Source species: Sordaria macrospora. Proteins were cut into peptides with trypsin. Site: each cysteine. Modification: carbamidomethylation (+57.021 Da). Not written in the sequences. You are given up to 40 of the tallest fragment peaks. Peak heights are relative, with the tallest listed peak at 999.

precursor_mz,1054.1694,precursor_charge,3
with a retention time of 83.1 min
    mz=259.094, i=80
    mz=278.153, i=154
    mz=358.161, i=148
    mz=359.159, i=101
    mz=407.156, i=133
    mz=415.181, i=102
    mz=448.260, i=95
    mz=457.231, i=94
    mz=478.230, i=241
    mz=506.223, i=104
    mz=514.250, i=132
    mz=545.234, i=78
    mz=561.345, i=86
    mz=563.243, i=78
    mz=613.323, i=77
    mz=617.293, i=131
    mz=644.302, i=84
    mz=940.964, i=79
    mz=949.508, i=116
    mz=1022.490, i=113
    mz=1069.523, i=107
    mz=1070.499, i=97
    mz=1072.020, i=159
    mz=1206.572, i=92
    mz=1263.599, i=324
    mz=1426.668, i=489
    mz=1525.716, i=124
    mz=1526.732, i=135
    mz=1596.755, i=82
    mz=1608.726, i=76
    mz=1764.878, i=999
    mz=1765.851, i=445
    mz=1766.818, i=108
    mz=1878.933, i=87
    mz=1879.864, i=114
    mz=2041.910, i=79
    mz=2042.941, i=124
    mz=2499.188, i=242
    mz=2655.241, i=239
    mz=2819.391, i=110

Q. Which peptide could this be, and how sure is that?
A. FSDGVGVEEVVYDPAAVYGHSEYELGIMK, probability 0.99

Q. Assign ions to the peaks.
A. 278.153 (y2); 448.260 (y4); 561.345 (y5); 1069.523 (y9); 1206.572 (y10); 1263.599 (y11); 1426.668 (y12); 1525.716 (y13); 1596.755 (y14); 1764.878 (y16); 1879.864 (y17); 2042.941 (y18); 2499.188 (y22); 2655.241 (y24); 407.156 (b4); 506.223 (b5); 563.243 (b6); 545.234 (b6-H2O); 644.302 (b7-H2O); 478.230 (a5); 259.094 (EE internal); 358.161 (VEE internal); 415.181 (GVEE internal); 457.231 (VEEV internal); 1526.732 (y13 iso1)

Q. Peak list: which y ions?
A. y2, y4, y5, y9, y10, y11, y12, y13, y14, y16, y17, y18, y22 and y24.

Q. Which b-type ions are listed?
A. b4, b5 and b6.

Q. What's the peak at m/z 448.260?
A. m/z 448.260 is assigned as y4, that is, the last 4 residues (GIMK), charge 1+.

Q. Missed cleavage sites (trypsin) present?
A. It has none.